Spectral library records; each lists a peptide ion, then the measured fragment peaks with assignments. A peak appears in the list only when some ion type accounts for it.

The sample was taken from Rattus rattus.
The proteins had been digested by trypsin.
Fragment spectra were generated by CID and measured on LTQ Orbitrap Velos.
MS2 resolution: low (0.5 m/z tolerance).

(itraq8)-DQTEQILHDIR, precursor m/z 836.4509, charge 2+
271.20=5 "y2-NH3"
288.26=70 "y2"
403.27=8 "y3"
420.29=57 "b1"
421.35=4 "b1 iso1"
540.30=14 "y4"
548.28=11 "b2"
649.35=6 "b3"
653.43=22 "y5"
654.40=4 "y5 iso1"
692.82=8 "b9(2+)"
760.40=4 "b4-H2O"
766.49=8 "y6"
767.57=4 "y6 iso1"
778.43=18 "b4"
779.48=5 "b4 iso1"
877.58=5 "y7-NH3"
894.58=16 "y7"
895.57=6 "y7 iso1"
906.51=29 "b5"
907.55=8 "b5 iso1"
1019.55=29 "b6"
1020.53=11 "b6 iso1"
1023.65=12 "y8"
1024.63=5 "y8 iso1"
1124.63=15 "y9"
1125.57=8 "y9 iso1"
1132.65=29 "b7"
1133.63=11 "b7 iso1"
1234.62=10 "y10-H2O"
1235.61=18 "y10-NH3"
1236.59=8 "y10-NH3 iso1"
1252.67=40 "y10"
1253.63=21 "y10 iso1"
1269.62=9 "b8"
1270.63=5 "b8 iso1"
1366.62=8 "b9-H2O"
1367.68=43 "b9-NH3"
1368.68=28 "b9-NH3 iso1"
1384.68=100 "b9"
1385.67=49 "b9 iso1"
1497.73=9 "b10"
1498.76=4 "b10 iso1"
Chance of being right: 99%

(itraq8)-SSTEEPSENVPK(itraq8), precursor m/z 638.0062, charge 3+
274.77=6 "y2(2+)"
451.40=2 "y1"
548.37=59 "y2"
549.38=13 "y2 iso1"
593.38=4 "y8-H2O(2+)"
674.10=4 "b10-H2O(2+)"
683.06=100 "b10(2+)"
709.41=3 "b4"
838.52=12 "b5"
839.46=3 "b5 iso1"
1151.61=1 "b8"
1265.64=1 "b9"
1364.60=3 "b10"
1365.62=2 "b10 iso1"
Chance of being right: 99%